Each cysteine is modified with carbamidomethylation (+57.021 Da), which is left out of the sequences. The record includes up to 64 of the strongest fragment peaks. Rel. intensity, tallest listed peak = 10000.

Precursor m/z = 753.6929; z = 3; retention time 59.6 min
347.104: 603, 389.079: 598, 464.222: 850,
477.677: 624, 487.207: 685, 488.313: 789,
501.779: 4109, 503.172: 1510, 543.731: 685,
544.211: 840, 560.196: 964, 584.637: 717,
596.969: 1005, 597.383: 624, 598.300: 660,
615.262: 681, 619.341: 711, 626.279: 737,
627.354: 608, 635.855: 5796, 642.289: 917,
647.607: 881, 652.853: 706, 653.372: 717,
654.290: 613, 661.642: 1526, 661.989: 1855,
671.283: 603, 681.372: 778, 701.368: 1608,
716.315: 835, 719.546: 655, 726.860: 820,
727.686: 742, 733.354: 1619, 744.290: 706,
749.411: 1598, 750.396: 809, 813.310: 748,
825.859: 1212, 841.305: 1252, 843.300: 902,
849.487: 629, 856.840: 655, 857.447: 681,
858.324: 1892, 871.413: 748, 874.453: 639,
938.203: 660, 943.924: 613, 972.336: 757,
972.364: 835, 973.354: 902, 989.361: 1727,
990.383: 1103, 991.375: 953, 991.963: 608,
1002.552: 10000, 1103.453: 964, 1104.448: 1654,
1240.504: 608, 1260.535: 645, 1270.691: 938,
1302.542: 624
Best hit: QATEGPCNMPK[+43.0058]PGVFDLINK
Probability correct: 40%
Runners-up: anything else (60%)
Observed mass: 2258.057 Da
Peak annotations: 749.41 y(6), 1002.55 y(9), 501.78 y(9)++, 1270.69 y(11), 635.86 y(11)++, 701.37 y(12)++, 487.21 b(5), 744.29 b(7), 858.32 b(8), 989.36 b(9), 841.31 b(8)-NH3, 972.34 b(9)-NH3, 1240.50 b(11)-NH3, 503.17 internal PCNM

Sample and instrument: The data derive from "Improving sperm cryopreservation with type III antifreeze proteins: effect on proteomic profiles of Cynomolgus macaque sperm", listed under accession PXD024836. Experimental condition: organism: Macaca fascicularis; material: sperm. Protein cleavage by trypsin. MS used: timsTOF Pro.